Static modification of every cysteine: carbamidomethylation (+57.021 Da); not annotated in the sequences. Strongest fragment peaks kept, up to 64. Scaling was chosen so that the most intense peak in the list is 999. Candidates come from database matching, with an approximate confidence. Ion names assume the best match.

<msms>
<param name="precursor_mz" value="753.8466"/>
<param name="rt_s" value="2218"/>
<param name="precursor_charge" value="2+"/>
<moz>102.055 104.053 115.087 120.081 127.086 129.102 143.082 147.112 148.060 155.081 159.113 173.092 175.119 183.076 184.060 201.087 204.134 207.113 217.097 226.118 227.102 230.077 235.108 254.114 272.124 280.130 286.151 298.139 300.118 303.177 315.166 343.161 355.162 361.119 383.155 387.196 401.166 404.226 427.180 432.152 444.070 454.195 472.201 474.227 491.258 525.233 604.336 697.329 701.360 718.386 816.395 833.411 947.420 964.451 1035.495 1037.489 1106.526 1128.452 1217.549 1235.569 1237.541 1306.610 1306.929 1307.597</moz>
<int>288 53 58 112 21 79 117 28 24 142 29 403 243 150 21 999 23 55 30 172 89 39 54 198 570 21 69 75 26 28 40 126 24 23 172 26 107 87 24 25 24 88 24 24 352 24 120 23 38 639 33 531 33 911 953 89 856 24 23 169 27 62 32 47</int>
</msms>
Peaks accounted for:
102.055,a_1
104.053,immonium M
115.087,internal AA-CO
143.082,internal AA
173.092,a_2
175.119,y_1
183.076,b_2-H2O
201.087,b_2
230.077,internal DN
254.114,b_3-H2O
272.124,b_3
286.151,y_2-NH3
303.177,y_2
315.166,internal NIS
343.161,internal DNI
361.119,internal MDN
383.155,b_4-H2O
387.196,y_3-NH3
401.166,b_4
404.226,y_3
432.152,internal AMDN
454.195,b_5-H2O
472.201,b_5
474.227,y_4-NH3
491.258,y_4
525.233,b_6-H2O
604.336,y_5
701.360,y_6-NH3
718.386,y_6
833.411,y_7
947.420,y_8-NH3
964.451,y_8
1035.495,y_9
1106.526,y_10
1217.549,y_11-H2O
1235.569,y_11
1306.610,y_12
ID: EAAEAAMDNISTQR
Confidence: firm
Next best: none in contention
Mods: none
Monoisotopic mass: 1505.6780 Da
Intensity explained: 87%
Cleavages seen: 12 of 13
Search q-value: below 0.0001
Source protein: Nucleic acid-binding protein (FUT82_13300, A0A0B7GRU6)
Location: 77-90
Residues the ladder does not order: E1-A2

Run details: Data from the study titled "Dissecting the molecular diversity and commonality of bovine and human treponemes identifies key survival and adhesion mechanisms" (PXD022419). Conditions of this sample: material: cell pellet. Proteins were proteolysed with trypsin. These spectra were measured on Q Exactive.